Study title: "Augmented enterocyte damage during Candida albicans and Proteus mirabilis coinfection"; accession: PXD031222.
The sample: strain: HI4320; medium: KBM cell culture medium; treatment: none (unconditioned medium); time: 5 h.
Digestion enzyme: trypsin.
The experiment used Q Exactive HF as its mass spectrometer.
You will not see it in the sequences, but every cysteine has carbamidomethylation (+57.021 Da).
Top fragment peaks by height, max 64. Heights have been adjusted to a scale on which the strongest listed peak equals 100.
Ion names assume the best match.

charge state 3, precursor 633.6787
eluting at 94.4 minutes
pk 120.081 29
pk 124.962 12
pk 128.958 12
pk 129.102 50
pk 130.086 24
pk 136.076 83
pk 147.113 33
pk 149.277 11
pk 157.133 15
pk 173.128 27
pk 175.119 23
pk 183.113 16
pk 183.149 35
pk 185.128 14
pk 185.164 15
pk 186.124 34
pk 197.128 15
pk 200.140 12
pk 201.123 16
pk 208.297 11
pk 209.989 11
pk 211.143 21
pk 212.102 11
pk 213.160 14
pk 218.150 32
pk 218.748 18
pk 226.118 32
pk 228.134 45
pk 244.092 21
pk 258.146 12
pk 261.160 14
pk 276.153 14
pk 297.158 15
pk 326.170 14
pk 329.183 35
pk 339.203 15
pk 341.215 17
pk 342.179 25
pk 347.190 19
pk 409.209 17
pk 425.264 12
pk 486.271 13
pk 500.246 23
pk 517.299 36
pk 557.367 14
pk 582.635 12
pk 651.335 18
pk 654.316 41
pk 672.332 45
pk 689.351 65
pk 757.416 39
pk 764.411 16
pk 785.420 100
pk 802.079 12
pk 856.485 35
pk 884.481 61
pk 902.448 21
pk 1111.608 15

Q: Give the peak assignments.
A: 147.11 y1 +K, 218.15 y2 +A, 347.19 y3 +E, 517.30 y5 +AV, 689.35 y7 +GD, 902.45 y9 +NV, 500.25 b4, 672.33 b6 +AT, 785.42 b7 +L, 884.48 b8 +V, 1111.61 b10 +LN, 129.10 y1-H2O, 130.09 y1-NH3, 200.14 y2-H2O, 201.12 y2-NH3, 329.18 y3-H2O, 120.08 b2-NH3(2+), 654.32 b6-H2O, 757.42 a7, 856.49 a8, 185.16 int. LV-CO, 213.16 int. LV, 228.13 int. LN, 244.09 int. GDA

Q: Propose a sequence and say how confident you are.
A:
1) RVEDATLVLNVGDAVEAK: confident

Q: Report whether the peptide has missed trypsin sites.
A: Yes: after R1 (1 in all).

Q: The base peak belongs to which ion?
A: What appears at m/z 785.420 is b7, namely the first 7 residues (RVEDATL), charge 1+.

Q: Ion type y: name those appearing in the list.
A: y1, y2, y3, y5, y7 and y9.

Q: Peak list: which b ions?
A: b4, b6, b7, b8 and b10.